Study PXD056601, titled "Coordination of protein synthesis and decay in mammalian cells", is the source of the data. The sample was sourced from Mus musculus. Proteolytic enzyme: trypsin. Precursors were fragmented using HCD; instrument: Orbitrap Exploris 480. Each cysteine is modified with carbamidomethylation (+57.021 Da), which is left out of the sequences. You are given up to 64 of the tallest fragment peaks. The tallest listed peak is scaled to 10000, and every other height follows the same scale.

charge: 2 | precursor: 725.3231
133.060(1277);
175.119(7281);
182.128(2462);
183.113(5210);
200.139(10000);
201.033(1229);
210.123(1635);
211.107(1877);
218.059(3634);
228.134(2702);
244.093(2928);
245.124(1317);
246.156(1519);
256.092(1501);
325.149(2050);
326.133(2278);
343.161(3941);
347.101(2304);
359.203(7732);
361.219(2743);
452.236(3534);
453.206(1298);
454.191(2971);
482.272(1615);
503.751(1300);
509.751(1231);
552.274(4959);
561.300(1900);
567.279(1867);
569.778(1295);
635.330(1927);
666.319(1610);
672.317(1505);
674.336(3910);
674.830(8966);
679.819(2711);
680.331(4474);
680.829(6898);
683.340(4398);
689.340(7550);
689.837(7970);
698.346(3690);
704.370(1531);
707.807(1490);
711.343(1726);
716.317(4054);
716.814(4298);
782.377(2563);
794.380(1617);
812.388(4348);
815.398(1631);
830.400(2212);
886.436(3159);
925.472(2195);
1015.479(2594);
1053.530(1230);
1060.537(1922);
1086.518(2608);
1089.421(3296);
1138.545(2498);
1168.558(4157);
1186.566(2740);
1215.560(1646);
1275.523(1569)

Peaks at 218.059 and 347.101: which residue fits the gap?
Spacing 129.042 -> glutamate (E), residue mass 129.043.

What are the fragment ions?
175.119	y1
361.219	y3
561.300	y5
359.203	y6²⁺
452.236	y8²⁺
552.274	y10²⁺
218.059	b2
347.101	b3
1089.421	b10
1275.523	b12
245.124	y2-NH3
815.398	y7-NH3
886.436	y8-NH3
1015.479	y9-NH3
1086.518	y10-NH3
1215.560	y11-NH3
716.317	p-H2O²⁺
716.814	p-NH3²⁺

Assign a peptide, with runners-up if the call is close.
GCEAEADRAEVSR (prob. 99%)

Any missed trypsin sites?
The missed-cleavage count is 1, with no cut after R8.